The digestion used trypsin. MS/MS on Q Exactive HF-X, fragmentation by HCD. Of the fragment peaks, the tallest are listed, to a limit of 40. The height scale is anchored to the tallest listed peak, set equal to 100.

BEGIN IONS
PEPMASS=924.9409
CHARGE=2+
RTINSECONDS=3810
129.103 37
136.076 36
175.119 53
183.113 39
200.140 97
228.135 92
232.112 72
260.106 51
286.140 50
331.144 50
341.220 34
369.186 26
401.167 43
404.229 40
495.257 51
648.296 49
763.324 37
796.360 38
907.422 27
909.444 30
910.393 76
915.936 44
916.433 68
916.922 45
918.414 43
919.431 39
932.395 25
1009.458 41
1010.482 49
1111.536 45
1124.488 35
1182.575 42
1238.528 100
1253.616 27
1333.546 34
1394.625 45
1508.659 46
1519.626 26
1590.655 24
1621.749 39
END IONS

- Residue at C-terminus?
  It is arginine (R).

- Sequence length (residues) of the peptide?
  It contains 16 residues.

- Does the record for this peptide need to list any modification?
  None to report.

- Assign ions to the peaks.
  - 175.119: y1+
- 404.229: y3+
- 648.296: y5+
- 763.324: y6+
- 910.393: y7+
- 1009.458: y8+
- 1124.488: y9+
- 1238.528: y10+
- 1394.625: y12+
- 1508.659: y13+
- 1621.749: y14+
- 228.135: b2+
- 341.220: b3+
- 495.257: b5-NH3+
- 200.140: a2+
- 915.936: prec-H2O++
- 916.433: prec-NH3++

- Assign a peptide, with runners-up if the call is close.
  QVLNGVNDVFDEDTQR
Match confidence: 99%
Also possible: none close

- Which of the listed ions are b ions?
  b2 and b3.

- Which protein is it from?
  Uncharacterized protein (Esi_0176_0063, D8LGT3), residues 152 to 167.

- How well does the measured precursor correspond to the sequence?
  We calculate m/z 924.9398, so the error is +1.2 ppm.

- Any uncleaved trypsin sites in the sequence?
  Count: 0.